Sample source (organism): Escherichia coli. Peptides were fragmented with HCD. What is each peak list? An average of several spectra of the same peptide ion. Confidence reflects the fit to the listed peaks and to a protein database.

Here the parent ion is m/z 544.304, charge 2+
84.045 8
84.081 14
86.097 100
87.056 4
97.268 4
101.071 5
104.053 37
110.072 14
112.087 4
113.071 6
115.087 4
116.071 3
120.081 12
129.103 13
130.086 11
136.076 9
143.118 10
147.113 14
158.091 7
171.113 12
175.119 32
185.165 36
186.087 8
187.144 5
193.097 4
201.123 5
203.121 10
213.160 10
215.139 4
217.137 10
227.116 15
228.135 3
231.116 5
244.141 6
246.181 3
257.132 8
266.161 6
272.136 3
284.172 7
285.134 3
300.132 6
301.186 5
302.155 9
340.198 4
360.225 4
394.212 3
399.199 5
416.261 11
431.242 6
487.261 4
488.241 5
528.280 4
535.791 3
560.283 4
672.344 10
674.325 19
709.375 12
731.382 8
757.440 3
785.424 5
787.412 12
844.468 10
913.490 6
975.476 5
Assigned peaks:
* 175.119 = y1+ +R
* 416.261 = y3+ +LQ
* 731.382 = y5+ +WE
* 844.468 = y6+ +L
* 244.141 = b2+ +SR
* 672.344 = b5+ +LWE
* 785.424 = b6+ +L
* 913.490 = b7+ +Q
* 158.091 = y1-NH3+
* 528.280 = y4-NH3+
* 227.116 = b2-NH3+
* 340.198 = b3-NH3+
* 757.440 = a6+
* 535.791 = parent-NH3++
* 84.045 = imm(E-H2O)
* 86.097 = imm(L/I)
* 101.071 = imm(Q)
* 112.087 = imm(R-NH3)
Peptide matches: {"SRLWELQR": 0.99}
Monoisotopic mass: 1086.5934 Da; Bonds covered: 5 of 7